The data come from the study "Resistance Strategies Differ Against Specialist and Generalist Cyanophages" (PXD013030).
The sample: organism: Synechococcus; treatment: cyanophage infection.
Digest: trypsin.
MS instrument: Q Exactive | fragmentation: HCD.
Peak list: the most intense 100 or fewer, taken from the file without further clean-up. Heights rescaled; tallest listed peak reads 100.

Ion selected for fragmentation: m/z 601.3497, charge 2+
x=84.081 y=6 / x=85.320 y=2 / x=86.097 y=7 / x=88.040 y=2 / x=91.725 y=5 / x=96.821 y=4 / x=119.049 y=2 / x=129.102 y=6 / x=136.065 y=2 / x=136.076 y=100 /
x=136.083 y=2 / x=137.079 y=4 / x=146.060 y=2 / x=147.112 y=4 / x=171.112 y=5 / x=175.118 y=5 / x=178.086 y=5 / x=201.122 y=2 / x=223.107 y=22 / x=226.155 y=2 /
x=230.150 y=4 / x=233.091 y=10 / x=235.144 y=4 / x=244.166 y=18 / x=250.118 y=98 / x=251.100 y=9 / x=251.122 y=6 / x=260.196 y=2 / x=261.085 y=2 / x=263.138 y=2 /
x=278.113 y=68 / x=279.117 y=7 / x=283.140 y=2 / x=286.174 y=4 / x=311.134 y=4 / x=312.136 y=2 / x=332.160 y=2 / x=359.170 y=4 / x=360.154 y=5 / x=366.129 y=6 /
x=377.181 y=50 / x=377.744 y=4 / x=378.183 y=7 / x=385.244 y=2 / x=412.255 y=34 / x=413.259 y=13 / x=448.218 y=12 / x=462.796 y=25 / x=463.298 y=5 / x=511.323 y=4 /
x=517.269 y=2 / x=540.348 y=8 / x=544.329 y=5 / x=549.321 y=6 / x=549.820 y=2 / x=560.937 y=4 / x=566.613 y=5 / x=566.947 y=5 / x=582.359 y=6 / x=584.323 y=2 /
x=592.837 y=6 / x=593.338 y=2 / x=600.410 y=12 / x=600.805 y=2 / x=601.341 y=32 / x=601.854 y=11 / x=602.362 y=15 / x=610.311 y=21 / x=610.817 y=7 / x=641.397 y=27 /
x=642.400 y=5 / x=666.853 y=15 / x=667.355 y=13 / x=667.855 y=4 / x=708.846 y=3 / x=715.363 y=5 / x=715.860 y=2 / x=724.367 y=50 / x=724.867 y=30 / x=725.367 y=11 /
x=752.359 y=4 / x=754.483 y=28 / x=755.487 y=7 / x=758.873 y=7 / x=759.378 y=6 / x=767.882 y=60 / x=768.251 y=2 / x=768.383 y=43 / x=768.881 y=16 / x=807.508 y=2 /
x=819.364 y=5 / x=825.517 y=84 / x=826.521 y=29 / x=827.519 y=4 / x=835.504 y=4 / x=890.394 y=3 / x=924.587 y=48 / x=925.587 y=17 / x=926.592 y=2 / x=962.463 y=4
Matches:
* NYVALTKPAPK (confident)
Mods: none | Formula: C56H92N14O15 | Theoretical neutral mass: 1200.6867 Da | Precursor error: -1.5 ppm | Matched intensity: 60% | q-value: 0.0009 | Precursor neutral mass: 1200.685 Da | Specificity: one end was not made by the enzyme | Residues the ladder does not order: P8-A9
Interpreted peaks:
- 84.08: Imm-K-NH3
- 86.10: Imm-L/I
- 129.10: y1-H2O
- 136.08: Imm-Y
- 137.08: Imm-Y iso1
- 147.11: y1
- 171.11: internal-VA
- 226.16: y2-H2O
- 230.15: internal-TK
- 235.14: internal-YV-CO
- 244.17: y2
- 250.12: a2
- 251.12: a2 iso1
- 261.09: b2-NH3
- 263.14: internal-YV
- 278.11: b2
- 279.12: b2 iso1
- 286.17: internal-ALT
- 359.17: b3-H2O
- 360.15: b3-NH3
- 377.18: b3
- 377.74: y7^2
- 378.18: b3 iso1
- 385.24: internal-VALT
- 412.26: y4
- 413.26: y4 iso1
- 448.22: b4
- 462.80: y9^2
- 463.30: y9^2 iso1
- 540.35: y5
- 544.33: y10^2
- 592.84: precursor-NH3^2
- 593.34: precursor-NH3^2 iso1
- 641.40: y6
- 642.40: y6 iso1
- 754.48: y7
- 755.49: y7 iso1
- 807.51: y8-H2O
- 825.52: y8
- 826.52: y8 iso1
- 827.52: y8 iso2
- 924.59: y9
- 925.59: y9 iso1
- 926.59: y9 iso2